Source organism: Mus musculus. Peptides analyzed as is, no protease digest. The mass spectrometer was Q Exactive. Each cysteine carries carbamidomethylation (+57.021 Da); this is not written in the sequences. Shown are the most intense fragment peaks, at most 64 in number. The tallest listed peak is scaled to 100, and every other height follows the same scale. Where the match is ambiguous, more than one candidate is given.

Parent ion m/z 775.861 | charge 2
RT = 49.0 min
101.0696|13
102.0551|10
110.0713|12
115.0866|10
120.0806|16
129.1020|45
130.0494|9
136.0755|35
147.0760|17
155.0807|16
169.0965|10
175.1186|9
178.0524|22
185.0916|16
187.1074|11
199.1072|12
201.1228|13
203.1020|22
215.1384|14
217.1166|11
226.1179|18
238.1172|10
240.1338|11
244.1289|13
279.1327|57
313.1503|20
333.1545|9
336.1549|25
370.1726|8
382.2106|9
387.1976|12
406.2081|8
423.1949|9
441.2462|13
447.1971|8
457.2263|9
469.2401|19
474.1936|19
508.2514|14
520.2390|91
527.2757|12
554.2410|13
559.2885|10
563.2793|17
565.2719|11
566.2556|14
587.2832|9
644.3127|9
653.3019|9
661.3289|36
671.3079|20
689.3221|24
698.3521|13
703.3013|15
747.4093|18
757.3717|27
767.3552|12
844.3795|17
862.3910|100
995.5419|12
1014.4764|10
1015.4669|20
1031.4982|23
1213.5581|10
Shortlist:
  GYPSAGGVPSGTPSGPY [fairly confident]
Formula: C69H99N17O24
Monoisotopic mass: 1549.7049 Da
Share of listed intensity explained: 40%
Cleavages seen: 4 of 16
Organism: Mus musculus
Order taken from the database: G1-V8, P9-T12, P13-S14, P16-Y17
Assignments:
y2 279.1327
y3 336.1549
y5 520.2390
y9 862.3910
b8 689.3221
y9-H2O 844.3795
b8-H2O 671.3079
a8 661.3289
parent-NH3++ 767.3552
PSAG internal 313.1503
PSAGG internal 370.1726
PSAGGV internal 469.2401
Imm-Y 136.0755